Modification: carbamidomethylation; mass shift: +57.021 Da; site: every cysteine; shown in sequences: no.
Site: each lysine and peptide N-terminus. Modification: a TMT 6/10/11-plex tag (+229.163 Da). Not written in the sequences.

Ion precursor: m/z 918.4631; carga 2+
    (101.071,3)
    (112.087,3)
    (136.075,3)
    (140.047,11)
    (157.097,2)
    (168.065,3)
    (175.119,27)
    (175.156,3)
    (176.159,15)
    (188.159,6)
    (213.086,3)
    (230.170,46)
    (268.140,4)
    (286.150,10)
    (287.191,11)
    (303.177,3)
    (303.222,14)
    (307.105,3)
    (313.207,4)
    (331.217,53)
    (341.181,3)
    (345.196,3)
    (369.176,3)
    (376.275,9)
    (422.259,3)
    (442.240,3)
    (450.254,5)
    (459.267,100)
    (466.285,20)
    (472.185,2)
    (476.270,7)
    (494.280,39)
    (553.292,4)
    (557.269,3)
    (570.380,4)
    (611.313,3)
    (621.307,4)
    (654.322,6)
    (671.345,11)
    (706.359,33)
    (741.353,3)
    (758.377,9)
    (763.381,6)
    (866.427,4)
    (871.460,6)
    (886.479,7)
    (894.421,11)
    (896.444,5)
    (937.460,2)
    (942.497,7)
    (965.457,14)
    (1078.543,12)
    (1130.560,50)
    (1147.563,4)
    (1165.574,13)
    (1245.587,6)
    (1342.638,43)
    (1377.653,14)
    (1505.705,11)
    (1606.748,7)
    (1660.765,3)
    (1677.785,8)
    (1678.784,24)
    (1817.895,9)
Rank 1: TYPDGMALSPDGVQR
Conf.: near certain
Chemical formula: C76[13C]4H127N20[15N]O26S; Calculated mass: 1834.9086 Da; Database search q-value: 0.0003; Observed mass: 1834.912 Da; Residues whose order the peaks leave open: P10-D11, G12-V13
Fragment matches: {"imm(Q)": 101.071, "imm(R-NH3)": 112.087, "imm(Y)": 136.075, "internal GV": 157.097, "y1": 175.119, "internal PD": 213.086, "whole tag": 230.170, "y2-NH3": 286.150, "y2": 303.177, "a1": 303.222, "b1": 331.217, "internal PDGV": 369.176, "y4-NH3": 442.240, "y4": 459.267, "a2": 466.285, "internal PDGMA": 472.185, "b2-H2O": 476.270, "b2": 494.280, "y5-NH3": 557.269, "y6-NH3": 654.322, "y6": 671.345, "b4": 706.359, "y7-NH3": 741.353, "y7": 758.377, "b5": 763.381, "a6": 866.427, "y8": 871.460, "b6": 894.421, "a7": 937.460, "y9": 942.497, "b7": 965.457, "b8": 1078.543, "y11": 1130.560, "b9-H2O": 1147.563, "b9": 1165.574, "y12": 1245.587, "y13": 1342.638, "b11": 1377.653, "y14": 1505.705}

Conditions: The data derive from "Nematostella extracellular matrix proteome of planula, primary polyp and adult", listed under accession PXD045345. The biological material was derived from Nematostella vectensis. The sample: material: decellularized mesoglea (extracellular matrix). Peptides were produced with trypsin as the protease. Acquisition instrument: Q Exactive.